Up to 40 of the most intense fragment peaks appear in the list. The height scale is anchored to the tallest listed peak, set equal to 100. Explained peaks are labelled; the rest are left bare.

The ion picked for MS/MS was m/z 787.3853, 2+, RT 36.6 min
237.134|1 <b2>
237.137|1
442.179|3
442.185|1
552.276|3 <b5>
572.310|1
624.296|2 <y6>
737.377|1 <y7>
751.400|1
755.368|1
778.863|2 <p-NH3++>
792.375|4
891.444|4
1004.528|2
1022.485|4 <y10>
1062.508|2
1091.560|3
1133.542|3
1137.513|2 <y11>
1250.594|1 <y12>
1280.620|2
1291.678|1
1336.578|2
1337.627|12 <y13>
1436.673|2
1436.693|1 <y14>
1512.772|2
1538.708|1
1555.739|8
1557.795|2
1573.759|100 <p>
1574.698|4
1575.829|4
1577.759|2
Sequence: HVSLDGNNLGFMGGR
How sure: 99%
Competing matches: n/a
Elemental formula: C66H104N22O21S; Calculated mass: 1572.7467 Da; Precursor mass error: +5.9 ppm; Matched intensity: 71%; Bond coverage: 7 of 14; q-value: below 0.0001

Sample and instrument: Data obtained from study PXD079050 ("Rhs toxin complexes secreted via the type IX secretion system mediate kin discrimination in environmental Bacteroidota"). The sample is from Chryseobacterium nematophagum. Recorded for this sample: material: culture supernatant (secreted proteins); time: overnight culture; extract: TCA precipitation. Protease used: trypsin. Instrument for these spectra: timsTOF HT.